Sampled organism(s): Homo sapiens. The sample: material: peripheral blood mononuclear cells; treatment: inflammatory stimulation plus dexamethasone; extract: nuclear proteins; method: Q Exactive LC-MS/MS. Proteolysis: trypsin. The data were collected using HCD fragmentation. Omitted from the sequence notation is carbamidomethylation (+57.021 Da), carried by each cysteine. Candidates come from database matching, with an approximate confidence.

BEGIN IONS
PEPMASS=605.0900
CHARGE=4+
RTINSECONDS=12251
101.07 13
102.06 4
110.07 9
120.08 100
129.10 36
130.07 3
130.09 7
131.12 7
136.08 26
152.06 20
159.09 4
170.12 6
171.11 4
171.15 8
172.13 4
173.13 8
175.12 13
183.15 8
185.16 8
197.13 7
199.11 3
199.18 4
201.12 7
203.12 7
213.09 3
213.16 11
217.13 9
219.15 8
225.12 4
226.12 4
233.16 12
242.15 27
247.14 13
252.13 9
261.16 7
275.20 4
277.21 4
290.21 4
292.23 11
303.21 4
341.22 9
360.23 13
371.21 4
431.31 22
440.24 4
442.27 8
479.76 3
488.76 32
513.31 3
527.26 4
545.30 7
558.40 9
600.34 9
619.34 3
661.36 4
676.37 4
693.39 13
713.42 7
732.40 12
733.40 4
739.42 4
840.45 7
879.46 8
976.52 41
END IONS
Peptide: IQVTPPGFQLVFLPFADDKRK via the M+1 peak
Estimated confidence: good
Modified residues: none
Monoisotopic mass: 2415.3315 Da
Share of listed intensity explained: 71%
Measured neutral mass: 2416.331 Da (M+1 peak)
Order not shown by the fragments: I1-Q2, P5-G7, Q9-F12, R20-K21
Ions assigned: 120.08: imm. F; 976.52: y8; 129.10: y1-H2O; 488.76: y8^2+; 242.15: b2; 431.31: y3; 693.39: b7; 101.07: imm. Q; 247.14: internal VF; 360.23: internal LVF; 233.16: internal FL-CO; 732.40: y6; 213.16: internal LV; 600.34: precursor-H2O^4+; 341.22: b3; 252.13: internal PPG; 185.16: internal LV-CO; 173.13: internal VT-CO; 879.46: y7; 442.27: b4; 219.15: internal VF-CO; 201.12: internal VT; 130.09: y1-NH3; 545.30: y9^2+; 261.16: internal FL; 840.45: b8; 661.36: y5; 440.24: y7^2+; 676.37: b7-NH3; 171.11: internal TP-CO; 527.26: internal PPGFQ; 225.12: b2-NH3; 303.21: y2; 619.34: b6-NH3; 199.11: internal TP; 479.76: y8-H2O^2+